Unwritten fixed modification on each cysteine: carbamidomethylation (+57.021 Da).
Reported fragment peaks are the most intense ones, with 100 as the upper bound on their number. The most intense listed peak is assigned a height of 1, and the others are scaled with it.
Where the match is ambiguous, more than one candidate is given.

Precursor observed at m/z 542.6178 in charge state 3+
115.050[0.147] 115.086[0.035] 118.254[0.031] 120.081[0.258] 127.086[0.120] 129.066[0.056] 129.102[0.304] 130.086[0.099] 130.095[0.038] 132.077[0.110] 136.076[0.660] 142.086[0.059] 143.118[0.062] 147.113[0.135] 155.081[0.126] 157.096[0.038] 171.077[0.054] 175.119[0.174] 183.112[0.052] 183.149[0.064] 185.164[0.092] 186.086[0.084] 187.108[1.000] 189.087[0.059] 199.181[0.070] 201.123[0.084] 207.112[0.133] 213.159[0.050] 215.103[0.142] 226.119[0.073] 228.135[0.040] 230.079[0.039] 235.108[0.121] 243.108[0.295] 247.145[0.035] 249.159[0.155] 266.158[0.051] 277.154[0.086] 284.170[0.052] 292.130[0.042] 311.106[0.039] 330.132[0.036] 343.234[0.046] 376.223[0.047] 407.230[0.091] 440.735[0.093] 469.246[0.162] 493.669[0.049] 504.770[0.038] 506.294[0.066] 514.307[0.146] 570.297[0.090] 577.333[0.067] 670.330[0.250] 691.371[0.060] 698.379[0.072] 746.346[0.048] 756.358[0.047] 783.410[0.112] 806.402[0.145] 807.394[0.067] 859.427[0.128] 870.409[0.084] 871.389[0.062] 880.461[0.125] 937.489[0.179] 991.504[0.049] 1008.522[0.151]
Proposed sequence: GGQVIYAGPLGQNSHK - 0.99
Mods: none
Molecular formula: C71H112N22O22
Theoretical neutral mass: 1624.8322 Da
Precursor mass error: -0.4 ppm
Intensity explained: 37%
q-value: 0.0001
Precursor neutral mass: 1624.832 Da
Annotation:
115.050: b2
129.102: y1-H2O
130.086: y1-NH3
136.076: imm Y
147.113: y1
226.119: AGP internal
243.108: b3
284.170: y2
292.130: YAG internal
376.223: VIY internal
440.735: y8++
469.246: y9++
670.330: y6
783.410: y7
880.461: y8
937.489: y9
1008.522: y10

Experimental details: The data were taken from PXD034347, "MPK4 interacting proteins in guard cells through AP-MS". The origin of the sample is Arabidopsis thaliana. The study identifies proteins that associate with MPK4 in Arabidopsis guard cells by anti-FLAG affinity purification followed by mass spectrometry. A bait-line immunoprecipitate is compared with a wild-type control immunoprecipitate from guard-cell-enriched epidermal peels. Candidate interactors were then tested by yeast two-hybrid. The sample: treatment: bait: anti-FLAG immunoprecipitation; extract: anti-FLAG immunoprecipitate. Digestion protease: trypsin. Spectra from Q Exactive, fragmentation method HCD.